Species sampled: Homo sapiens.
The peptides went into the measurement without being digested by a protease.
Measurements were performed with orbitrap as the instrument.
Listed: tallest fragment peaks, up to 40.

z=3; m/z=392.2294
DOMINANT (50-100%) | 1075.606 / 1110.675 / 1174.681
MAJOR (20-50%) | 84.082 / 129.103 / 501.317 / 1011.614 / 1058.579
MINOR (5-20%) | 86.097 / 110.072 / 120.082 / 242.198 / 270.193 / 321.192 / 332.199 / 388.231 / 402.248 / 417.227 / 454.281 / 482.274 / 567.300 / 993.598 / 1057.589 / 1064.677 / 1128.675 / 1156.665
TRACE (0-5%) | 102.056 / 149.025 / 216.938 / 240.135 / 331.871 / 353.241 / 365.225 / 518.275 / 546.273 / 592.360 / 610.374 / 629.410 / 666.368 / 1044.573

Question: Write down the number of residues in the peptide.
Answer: Length: 9 residues.

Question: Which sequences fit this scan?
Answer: RIM(ox)EKIRNV (0.99)

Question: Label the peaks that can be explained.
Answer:
388.231 y3+
501.317 y4+
629.410 y5+
270.193 b2+
417.227 b3+
546.273 b4+
1057.589 b8+
482.274 b4-CH4SO+
993.598 b8-CH4SO+
242.198 a2+
518.275 a4+
1174.681 parent+
84.082 immonium K-NH3
86.097 immonium L/I
102.056 immonium E

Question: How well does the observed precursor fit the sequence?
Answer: Compared with the calculated m/z (392.2290), the error amounts to +1.0 ppm.

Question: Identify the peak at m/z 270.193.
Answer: That peak, m/z 270.193, is b2+: the first 2 residues (RI), charge 1+.